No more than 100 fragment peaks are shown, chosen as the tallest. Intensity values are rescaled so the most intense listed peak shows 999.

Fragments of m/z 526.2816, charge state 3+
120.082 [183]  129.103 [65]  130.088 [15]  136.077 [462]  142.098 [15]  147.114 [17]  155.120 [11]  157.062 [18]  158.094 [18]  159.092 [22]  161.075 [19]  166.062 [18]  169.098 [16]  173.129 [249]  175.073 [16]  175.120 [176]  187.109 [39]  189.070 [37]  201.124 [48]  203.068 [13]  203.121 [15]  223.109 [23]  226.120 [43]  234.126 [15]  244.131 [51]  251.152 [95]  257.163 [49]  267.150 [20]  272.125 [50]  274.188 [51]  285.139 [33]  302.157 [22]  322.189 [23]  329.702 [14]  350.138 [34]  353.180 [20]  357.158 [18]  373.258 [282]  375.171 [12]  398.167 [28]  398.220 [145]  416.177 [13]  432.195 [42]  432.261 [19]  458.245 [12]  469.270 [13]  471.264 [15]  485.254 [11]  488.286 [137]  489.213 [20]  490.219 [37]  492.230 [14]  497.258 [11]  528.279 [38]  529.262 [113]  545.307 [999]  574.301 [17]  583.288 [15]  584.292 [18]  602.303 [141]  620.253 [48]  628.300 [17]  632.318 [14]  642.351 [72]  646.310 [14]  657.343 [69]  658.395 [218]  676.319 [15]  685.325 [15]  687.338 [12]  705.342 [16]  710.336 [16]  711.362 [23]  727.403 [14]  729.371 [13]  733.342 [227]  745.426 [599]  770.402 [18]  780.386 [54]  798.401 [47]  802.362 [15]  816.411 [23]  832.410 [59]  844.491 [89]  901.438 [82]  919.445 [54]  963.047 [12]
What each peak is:
y1: 175.120
y2: 274.188
y3: 373.258
y4: 488.286
y5: 545.307
y6: 658.395
y6^2: 329.702
y7: 745.426
y8: 844.491
b2: 244.131
b4: 432.195
b6: 602.303
b7: 733.342
b8: 832.410
b9: 919.445
y1-NH3: 158.094
y2-NH3: 257.163
y4-NH3: 471.264
y5-NH3: 528.279
b2-H2O: 226.120
b6-H2O: 584.292
b9-H2O: 901.438
a7: 705.342
GM-CO internal: 161.075
VS-H2O internal: 169.098
SI-CO internal: 173.129
VS internal: 187.109
GM internal: 189.070
SI internal: 201.124
GDV internal: 272.125
GMI internal: 302.157
GMVS internal: 375.171
Sequence: DKGMIGMVSIGDVVR, confident
Mods: none
Error: +7.4 ppm
Intensity explained: 65%
Backbone bonds with an ion: 11 of 14
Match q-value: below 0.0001
Precursor neutral mass: 1575.823 Da

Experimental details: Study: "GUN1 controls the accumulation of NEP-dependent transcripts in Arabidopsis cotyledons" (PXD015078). Sample species: Arabidopsis thaliana. Experimental condition: strain: Col-0; genotype: wild type; material: seedlings (cotyledons); treatment: lincomycin; time: 6 days after sowing; extract: soluble protein fraction. Proteolysis: trypsin. The experiment used Q Exactive as its mass spectrometer.